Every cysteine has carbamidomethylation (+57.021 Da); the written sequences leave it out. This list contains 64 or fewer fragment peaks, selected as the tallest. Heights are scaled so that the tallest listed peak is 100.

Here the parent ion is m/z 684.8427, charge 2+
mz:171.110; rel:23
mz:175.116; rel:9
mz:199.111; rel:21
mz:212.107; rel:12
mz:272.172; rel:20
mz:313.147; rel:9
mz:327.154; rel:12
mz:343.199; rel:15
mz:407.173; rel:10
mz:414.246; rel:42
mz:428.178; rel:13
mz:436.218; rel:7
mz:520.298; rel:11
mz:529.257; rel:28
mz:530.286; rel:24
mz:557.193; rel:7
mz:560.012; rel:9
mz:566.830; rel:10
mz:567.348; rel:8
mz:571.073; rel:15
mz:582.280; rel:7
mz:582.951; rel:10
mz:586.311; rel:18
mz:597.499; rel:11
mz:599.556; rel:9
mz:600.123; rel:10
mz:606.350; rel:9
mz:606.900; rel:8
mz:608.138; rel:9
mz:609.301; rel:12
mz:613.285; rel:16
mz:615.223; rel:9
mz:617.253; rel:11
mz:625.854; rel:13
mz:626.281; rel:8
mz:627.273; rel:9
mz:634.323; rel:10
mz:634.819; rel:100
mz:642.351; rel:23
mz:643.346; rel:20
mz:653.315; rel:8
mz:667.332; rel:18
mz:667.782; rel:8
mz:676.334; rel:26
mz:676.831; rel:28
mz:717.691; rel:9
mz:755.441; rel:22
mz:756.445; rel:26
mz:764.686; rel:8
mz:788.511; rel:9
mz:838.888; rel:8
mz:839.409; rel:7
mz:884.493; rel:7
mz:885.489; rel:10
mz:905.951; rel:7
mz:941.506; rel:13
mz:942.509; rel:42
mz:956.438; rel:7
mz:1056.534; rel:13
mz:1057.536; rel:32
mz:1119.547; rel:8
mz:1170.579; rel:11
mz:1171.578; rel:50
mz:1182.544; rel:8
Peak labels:
  171.110 a2
  175.116 y1
  199.111 b2
  272.172 y2
  313.147 b3
  414.246 y4
  428.178 b4
  626.281 int(PNDGEL)
  634.323 y12++
  642.351 y6
  676.334 precursor-NH3++
  676.831 precursor-NH3++ iso1
  755.441 y7
  884.493 y8
  941.506 y9
  1056.534 y10
  1170.579 y11
Best hit: TPNDGELLDAAPR (99%)
Elemental formula: C57H93N17O22
Theoretical neutral mass: 1367.6681 Da
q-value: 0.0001
From protein: Uncharacterized protein (TGME49_270060, S8F1C7)
Taxon: Toxoplasma gondii
Measured neutral mass: 1367.671 Da

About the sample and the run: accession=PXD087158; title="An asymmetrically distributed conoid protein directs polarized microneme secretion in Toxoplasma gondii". The material is from Toxoplasma gondii ME49. Biotinylated proteins enriched on streptavidin magnetic beads, separated by SDS-PAGE, in-gel reduced, alkylated and trypsin-digested; peptides analysed by LC-MS/MS on Orbitrap Astral and Orbitrap Eclipse. Experimental condition: extract: streptavidin enrichment of biotinylated proteins, in-gel tryptic digest. Protease: trypsin.